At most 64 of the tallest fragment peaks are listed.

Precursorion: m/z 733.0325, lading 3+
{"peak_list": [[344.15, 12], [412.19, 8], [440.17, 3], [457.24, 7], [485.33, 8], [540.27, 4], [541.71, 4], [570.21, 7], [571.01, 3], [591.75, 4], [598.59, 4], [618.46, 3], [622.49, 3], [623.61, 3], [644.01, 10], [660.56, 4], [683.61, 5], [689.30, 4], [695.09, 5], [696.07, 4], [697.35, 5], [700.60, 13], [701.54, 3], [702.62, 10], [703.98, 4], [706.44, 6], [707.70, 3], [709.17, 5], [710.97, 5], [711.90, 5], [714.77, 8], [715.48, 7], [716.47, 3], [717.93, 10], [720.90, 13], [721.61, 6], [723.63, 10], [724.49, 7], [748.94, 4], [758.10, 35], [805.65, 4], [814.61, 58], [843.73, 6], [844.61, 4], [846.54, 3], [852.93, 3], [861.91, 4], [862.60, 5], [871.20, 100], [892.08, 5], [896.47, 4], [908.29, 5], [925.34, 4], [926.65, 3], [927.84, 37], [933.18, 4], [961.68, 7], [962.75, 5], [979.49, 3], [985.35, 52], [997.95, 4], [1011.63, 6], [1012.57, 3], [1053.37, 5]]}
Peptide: [+57.0215]-GNDILIDLFGADHHGYINR
Confidence: 0.65
Other possibilities: other (0.35)
Annotated peaks: y(15)++ = 871.20 | y(14)++ = 814.61 | y(17)++ = 985.35 | y(16)++ = 927.84 | y(13)++ = 758.10 | y(12)++ = 700.60 | b(3) = 344.15 | y(11)++ = 644.01 | b(4) = 457.24 | y(8) = 1011.63 | y(7) = 896.47 | y(5) = 622.49 | y(8) isotope = 1012.57

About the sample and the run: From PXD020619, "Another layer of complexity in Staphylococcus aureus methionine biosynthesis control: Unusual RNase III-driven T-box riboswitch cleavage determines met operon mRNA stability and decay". Species of origin: Staphylococcus aureus subsp. aureus str. Newman. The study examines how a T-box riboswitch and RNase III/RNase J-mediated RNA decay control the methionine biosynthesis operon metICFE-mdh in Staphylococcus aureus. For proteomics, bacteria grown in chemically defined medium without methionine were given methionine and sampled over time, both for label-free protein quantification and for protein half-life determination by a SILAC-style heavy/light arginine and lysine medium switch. Enzyme used for proteolysis: trypsin. The fragmentation method was CID. Fragments were measured at unit resolution, so match them within 0.5 m/z.